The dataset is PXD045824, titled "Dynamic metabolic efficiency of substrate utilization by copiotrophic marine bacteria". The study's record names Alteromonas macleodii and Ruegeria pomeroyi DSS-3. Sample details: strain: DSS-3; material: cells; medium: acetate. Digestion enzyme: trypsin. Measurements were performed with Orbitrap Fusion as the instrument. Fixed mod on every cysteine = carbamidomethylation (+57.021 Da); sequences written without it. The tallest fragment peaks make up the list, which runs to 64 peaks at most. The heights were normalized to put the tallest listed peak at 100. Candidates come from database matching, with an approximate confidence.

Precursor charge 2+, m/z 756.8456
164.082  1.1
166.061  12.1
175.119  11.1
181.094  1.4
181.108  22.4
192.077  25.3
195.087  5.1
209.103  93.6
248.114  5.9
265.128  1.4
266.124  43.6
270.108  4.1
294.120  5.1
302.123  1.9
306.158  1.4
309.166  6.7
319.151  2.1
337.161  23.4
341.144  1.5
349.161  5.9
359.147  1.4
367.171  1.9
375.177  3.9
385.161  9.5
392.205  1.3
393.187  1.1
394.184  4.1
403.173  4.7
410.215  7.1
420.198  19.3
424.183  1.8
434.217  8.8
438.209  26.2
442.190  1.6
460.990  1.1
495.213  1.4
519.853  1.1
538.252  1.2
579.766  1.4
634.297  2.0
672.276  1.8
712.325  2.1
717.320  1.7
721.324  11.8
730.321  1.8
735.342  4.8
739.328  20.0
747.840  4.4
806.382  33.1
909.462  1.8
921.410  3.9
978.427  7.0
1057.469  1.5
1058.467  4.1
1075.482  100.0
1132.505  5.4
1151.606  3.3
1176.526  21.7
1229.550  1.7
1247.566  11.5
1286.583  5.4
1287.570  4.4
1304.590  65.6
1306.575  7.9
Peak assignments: 175.119 is y(1) +R | 306.158 is y(2) +M | 434.217 is y(3) +Q | 634.297 is y(5) +AE | 735.342 is y(6) +T | 806.382 is y(7) +A | 921.410 is y(8) +D | 978.427 is y(9) +G | 1075.482 is y(10) +P | 1176.526 is y(11) +T | 1247.566 is y(12) +A | 1304.590 is y(13) +G | 721.324 is y(14)²⁺ +H | 209.103 is b(2) +AH | 266.124 is b(3) +G | 337.161 is b(4) +A | 438.209 is b(5) +T | 1057.469 is y(10)-H2O | 579.766 is y(11)-H2O²⁺ | 1229.550 is y(12)-H2O | 1286.583 is y(13)-H2O | 1287.570 is y(13)-NH3 | 712.325 is y(14)-H2O²⁺ | 248.114 is b(3)-H2O | 319.151 is b(4)-H2O | 420.198 is b(5)-H2O | 181.108 is a(2) | 309.166 is a(4) | 410.215 is a(5) | 747.840 is precursor-H2O²⁺ | 195.087 is internal HG | 270.108 is internal PGD | 341.144 is internal PGDA | 367.171 is internal HGAT | 442.190 is internal PGDAT
Proposed sequence: AHGATPGDATAEQMR (prob. 99%)
PTMs: none
Monoisotopic mass: 1511.6787 Da
Error: -1.3 ppm
Intensity explained: 81%
Bond coverage: 13 of 14
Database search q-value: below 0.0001
Species: Ruegeria pomeroyi
Residues whose order the peaks leave open: A11-E12